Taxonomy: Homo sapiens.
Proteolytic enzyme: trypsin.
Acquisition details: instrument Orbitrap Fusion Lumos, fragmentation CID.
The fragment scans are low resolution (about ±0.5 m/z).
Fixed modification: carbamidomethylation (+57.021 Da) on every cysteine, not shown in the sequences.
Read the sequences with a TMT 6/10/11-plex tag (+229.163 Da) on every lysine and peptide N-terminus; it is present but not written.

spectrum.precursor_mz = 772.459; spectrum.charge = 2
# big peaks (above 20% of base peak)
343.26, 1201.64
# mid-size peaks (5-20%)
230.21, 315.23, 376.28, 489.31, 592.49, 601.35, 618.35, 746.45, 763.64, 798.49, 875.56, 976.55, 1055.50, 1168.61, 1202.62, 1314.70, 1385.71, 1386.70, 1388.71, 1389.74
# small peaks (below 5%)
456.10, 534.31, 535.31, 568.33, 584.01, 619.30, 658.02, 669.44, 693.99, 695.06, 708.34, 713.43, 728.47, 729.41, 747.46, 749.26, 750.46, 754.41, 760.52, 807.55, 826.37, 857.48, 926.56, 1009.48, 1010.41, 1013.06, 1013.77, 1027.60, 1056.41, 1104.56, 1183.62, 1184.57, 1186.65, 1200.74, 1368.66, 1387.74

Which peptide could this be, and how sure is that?
LPQTEQELK
Conf.: very strong, 99%

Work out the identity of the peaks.
315.23 -> a1; 343.26 -> b1; 376.28 -> y1; 489.31 -> y2; 568.33 -> b3; 592.49 -> y8-H2O++; 601.35 -> y3-NH3 or y8++; 618.35 -> y3; 619.30 -> y3 isotope; 669.44 -> b4; 746.45 -> y4; 747.46 -> y4 isotope; 763.64 -> precursor-H2O++; 798.49 -> b5; 875.56 -> y5; 926.56 -> b6; 976.55 -> y6; 1055.50 -> b7; 1056.41 -> b7 isotope; 1168.61 -> b8; 1183.62 -> y8-H2O; 1201.64 -> y8; 1202.62 -> y8 isotope